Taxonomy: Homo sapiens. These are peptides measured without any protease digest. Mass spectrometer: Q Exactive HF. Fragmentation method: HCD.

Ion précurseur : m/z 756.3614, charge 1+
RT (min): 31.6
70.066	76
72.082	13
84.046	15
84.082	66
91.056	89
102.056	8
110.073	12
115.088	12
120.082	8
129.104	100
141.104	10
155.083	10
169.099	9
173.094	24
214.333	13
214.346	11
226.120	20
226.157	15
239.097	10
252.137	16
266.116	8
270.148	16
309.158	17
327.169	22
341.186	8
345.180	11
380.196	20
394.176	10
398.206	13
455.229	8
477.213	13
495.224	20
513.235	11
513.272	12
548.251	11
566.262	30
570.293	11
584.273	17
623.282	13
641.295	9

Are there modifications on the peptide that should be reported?
No modifications to list.

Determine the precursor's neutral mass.
Computed: 755.354 Da. Method: (m/z − 1.00728) × 1.

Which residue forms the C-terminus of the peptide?
P, proline.

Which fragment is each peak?
173.09: y2 +GP
345.18: y4 +TA
513.27: y6 +PA
570.29: y7 +G
513.24: b6
584.27: b7 +A
641.30: b8 +G
155.08: y2-H2O
226.12: y3-H2O
327.17: y4-H2O
398.21: y5-H2O
394.18: b5-H2O
495.22: b6-H2O
566.26: b7-H2O
623.28: b8-H2O
252.14: internal PAT-H2O
270.15: internal PAT
341.19: internal PATA
70.07: immonium P
84.05: immonium E-H2O
102.06: immonium E

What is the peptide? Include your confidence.
GEGPATAGP, 99%

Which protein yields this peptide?
Caskin-2 (CASKIN2, Q8WXE0), residues 654 to 662.

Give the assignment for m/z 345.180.
m/z 345.180 corresponds to y4, i.e. the last 4 residues (TAGP), charge 1+.

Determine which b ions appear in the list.
b6, b7 and b8.